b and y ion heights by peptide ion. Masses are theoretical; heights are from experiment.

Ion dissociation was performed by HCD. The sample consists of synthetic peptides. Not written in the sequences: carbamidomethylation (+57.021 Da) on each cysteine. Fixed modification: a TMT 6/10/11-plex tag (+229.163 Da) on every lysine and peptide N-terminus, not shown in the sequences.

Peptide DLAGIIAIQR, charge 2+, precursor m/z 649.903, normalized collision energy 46
<pre>
> 175.119 ... 47 "y1"
> 303.178 ... 8 "y2"
> 345.197 ... 62 "b1"
> 416.262 ... 4 "y3"
> 458.281 ... 21 "b2"
> 487.299 ... 7 "y4"
> 529.318 ... 21 "b3"
> 586.340 ... 100 "b4"
> 600.383 ... 5 "y5"
> 699.424 ... 67 "b5"
> 713.467 ... 2 "y6"
> 770.488 ... 5 "y7"
> 812.508 ... 19 "b6"
> 841.525 ... 6 "y8"
> 883.545 ... 7 "b7"
> 954.609 ... 17 "y9"
</pre>

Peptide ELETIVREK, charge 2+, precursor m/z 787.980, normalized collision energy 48
<pre>
> 359.213 ... 100 "b1"
> 376.276 ... 37 "y1"
> 472.297 ... 31 "b2"
> 487.813 ... 3 "y6++"
> 505.318 ... 20 "y2"
> 600.345 ... 4 "b8++"
> 601.339 ... 53 "b3"
> 661.419 ... 4 "y3"
> 702.387 ... 47 "b4"
> 815.471 ... 15 "b5"
> 873.572 ... 2 "y5"
> 914.540 ... 8 "b6"
> 974.620 ... 6 "y6"
> 1070.641 ... 2 "b7"
> 1216.746 ... 3 "y8"
</pre>

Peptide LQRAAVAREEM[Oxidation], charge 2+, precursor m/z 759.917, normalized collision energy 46
<pre>
> 166.053 ... 40 "y1"
> 343.254 ... 100 "b1"
> 385.248 ... 28 "b5++"
> 434.782 ... 30 "b6++"
> 471.313 ... 74 "b2"
> 548.351 ... 72 "b8++"
> 612.872 ... 68 "b9++"
> 627.414 ... 19 "b3"
> 677.394 ... 43 "b10++"
> 769.488 ... 15 "b5"
> 868.557 ... 15 "b6"
> 939.594 ... 32 "b7"
</pre>

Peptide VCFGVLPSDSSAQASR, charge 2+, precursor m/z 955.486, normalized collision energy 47
<pre>
> 175.119 ... 63 "y1"
> 262.151 ... 15 "y2"
> 329.239 ... 100 "b1"
> 333.188 ... 15 "y3"
> 489.269 ... 72 "b2"
> 532.284 ... 9 "y5"
> 619.316 ... 5 "y6"
> 636.338 ... 28 "b3"
> 693.359 ... 89 "b4"
> 706.348 ... 51 "y7"
> 792.428 ... 43 "b5"
> 821.375 ... 2 "y8"
> 905.512 ... 14 "b6"
> 908.407 ... 2 "y9"
> 1005.460 ... 7 "y10"
> 1118.544 ... 2 "y11"
</pre>

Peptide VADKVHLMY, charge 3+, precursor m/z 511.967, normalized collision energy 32
<pre>
> 182.081 ... 3 "y1"
> 313.122 ... 6 "y2"
> 436.784 ... 14 "b4++"
> 486.318 ... 100 "b5++"
> 515.303 ... 5 "b3"
> 554.848 ... 89 "b6++"
> 563.265 ... 1 "y4"
> 611.390 ... 14 "b7++"
> 676.910 ... 2 "b8++"
> 971.629 ... 1 "b5"
</pre>

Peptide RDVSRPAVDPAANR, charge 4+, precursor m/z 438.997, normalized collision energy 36
<pre>
> 175.119 ... 14 "y1"
> 193.639 ... 4 "b1++"
> 251.153 ... 13 "b2++"
> 264.648 ... 10 "y5++"
> 281.838 ... 2 "b5+++"
> 289.162 ... 3 "y2"
> 337.868 ... 5 "b7+++"
> 344.203 ... 1 "b4++"
> 360.199 ... 16 "y3"
> 370.891 ... 3 "b8+++"
> 409.233 ... 100 "b9+++"
> 422.254 ... 2 "b5++"
> 431.236 ... 18 "y4"
> 441.584 ... 11 "b10+++"
> 465.263 ... 4 "b11+++"
> 501.298 ... 1 "b2"
> 506.298 ... 3 "b7++"
> 528.289 ... 64 "y5"
> 555.833 ... 3 "b8++"
> 613.346 ... 21 "b9++"
> 626.841 ... 2 "y12++"
> 643.316 ... 2 "y6"
> 661.873 ... 1 "b10++"
> 697.391 ... 4 "b11++"
> 732.910 ... 1 "b12++"
> 910.474 ... 1 "y9"
</pre>

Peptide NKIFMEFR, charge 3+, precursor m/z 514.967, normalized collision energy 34
<pre>
> 175.119 ... 15 "y1"
> 322.187 ... 68 "y2"
> 344.213 ... 2 "b1"
> 351.239 ... 8 "b2++"
> 407.781 ... 13 "b3++"
> 481.315 ... 19 "b4++"
> 546.836 ... 21 "b5++"
> 582.270 ... 2 "y4"
> 600.344 ... 4 "y7++"
> 611.357 ... 100 "b6++"
> 684.891 ... 10 "b7++"
> 729.339 ... 4 "y5"
> 842.423 ... 2 "y6"
</pre>

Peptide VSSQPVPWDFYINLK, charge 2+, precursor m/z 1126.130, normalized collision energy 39
<pre>
> 329.239 ... 39 "b1"
> 376.276 ... 51 "y1"
> 416.271 ... 26 "b2"
> 489.360 ... 29 "y2"
> 503.303 ... 37 "b3"
> 631.361 ... 100 "b4"
> 716.487 ... 23 "y4"
> 728.414 ... 22 "b5"
> 827.482 ... 53 "b6"
> 879.550 ... 16 "y5"
> 1026.619 ... 21 "y6"
> 1141.646 ... 10 "y7"
> 1225.641 ... 8 "b9"
> 1372.710 ... 5 "b10"
> 1424.778 ... 32 "y9"
> 1620.899 ... 5 "y11"
</pre>

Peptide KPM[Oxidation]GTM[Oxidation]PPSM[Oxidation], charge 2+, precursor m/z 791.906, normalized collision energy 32
<pre>
> 166.053 ... 2 "y1"
> 253.085 ... 2 "y2"
> 350.138 ... 10 "y3"
> 447.191 ... 100 "y4"
> 495.296 ... 8 "b5++"
> 568.814 ... 42 "b6++"
> 587.428 ... 44 "b1"
> 594.226 ... 3 "y5"
> 617.340 ... 7 "b7++"
> 709.383 ... 12 "b9++"
> 831.516 ... 1 "b3"
> 888.538 ... 2 "b4"
> 989.585 ... 16 "b5"
> 996.383 ... 5 "y9"
> 1136.621 ... 38 "b6"
> 1233.674 ... 1 "b7"
</pre>

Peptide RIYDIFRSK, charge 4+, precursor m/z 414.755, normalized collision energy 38
<pre>
> 193.639 ... 14 "b1++"
> 250.181 ... 2 "b2++"
> 310.208 ... 2 "y3++"
> 331.713 ... 3 "b3++"
> 376.276 ... 16 "y1"
> 383.742 ... 13 "y4++"
> 386.271 ... 3 "b1"
> 389.226 ... 100 "b4++"
> 398.571 ... 5 "b7+++"
> 427.582 ... 3 "b8+++"
> 440.284 ... 38 "y5++"
> 445.768 ... 13 "b5++"
> 463.308 ... 27 "y2"
> 497.798 ... 30 "y6++"
> 519.303 ... 10 "b6++"
> 579.329 ... 16 "y7++"
> 635.871 ... 4 "y8++"
> 640.869 ... 1 "b8++"
> 777.446 ... 5 "b4"
> 890.530 ... 2 "b5"
</pre>